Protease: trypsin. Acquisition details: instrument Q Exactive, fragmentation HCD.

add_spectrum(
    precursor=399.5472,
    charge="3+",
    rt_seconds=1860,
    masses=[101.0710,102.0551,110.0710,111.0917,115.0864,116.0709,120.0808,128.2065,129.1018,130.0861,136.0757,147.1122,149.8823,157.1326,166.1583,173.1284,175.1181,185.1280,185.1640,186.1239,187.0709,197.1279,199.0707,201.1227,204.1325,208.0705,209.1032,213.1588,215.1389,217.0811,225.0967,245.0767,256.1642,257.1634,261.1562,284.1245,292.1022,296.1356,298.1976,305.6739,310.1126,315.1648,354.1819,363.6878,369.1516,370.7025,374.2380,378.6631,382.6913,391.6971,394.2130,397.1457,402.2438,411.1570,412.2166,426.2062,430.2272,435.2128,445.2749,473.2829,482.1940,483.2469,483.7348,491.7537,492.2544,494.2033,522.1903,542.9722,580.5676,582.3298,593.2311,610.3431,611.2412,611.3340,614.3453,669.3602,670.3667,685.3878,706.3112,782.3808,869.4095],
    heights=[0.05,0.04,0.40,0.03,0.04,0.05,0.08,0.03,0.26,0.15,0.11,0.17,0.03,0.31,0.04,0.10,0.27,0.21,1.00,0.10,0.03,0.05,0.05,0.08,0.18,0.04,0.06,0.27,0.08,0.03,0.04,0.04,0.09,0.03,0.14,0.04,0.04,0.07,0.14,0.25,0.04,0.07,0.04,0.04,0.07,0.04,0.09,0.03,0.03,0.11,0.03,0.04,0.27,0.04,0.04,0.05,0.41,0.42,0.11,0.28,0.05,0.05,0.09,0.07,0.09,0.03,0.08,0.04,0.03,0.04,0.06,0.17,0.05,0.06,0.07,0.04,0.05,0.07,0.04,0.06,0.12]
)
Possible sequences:
  VIEDASHAIGGK (0.99)
Modifications: none | Chemical formula: C51H85N15O18 | Mass error: +0.1 ppm | Share of listed intensity explained: 37% | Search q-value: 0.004 | Observed mass: 1195.620 Da | Order taken from the database: V1-I2, E3-D4
Explained peaks: {"102.0551": "immonium E", "110.0710": "immonium H", "129.1018": "y1-H2O", "130.0861": "y1-NH3", "147.1122": "y1", "185.1640": "a2", "186.1239": "y2-H2O", "204.1325": "y2", "213.1588": "b2", "261.1562": "y3", "296.1356": "int(ASH)", "370.7025": "y8²⁺", "374.2380": "y4", "411.1570": "int(DASH)", "445.2749": "y5", "483.7348": "y10-H2O²⁺", "582.3298": "y6", "669.3602": "y7"}
Probable second peptide in the scan: LAAIPEGK, charge 2, m/z 399.74; its peaks: b2 185.1280, b3 256.1642, y4 430.2272, y6 614.3453, y7 685.3878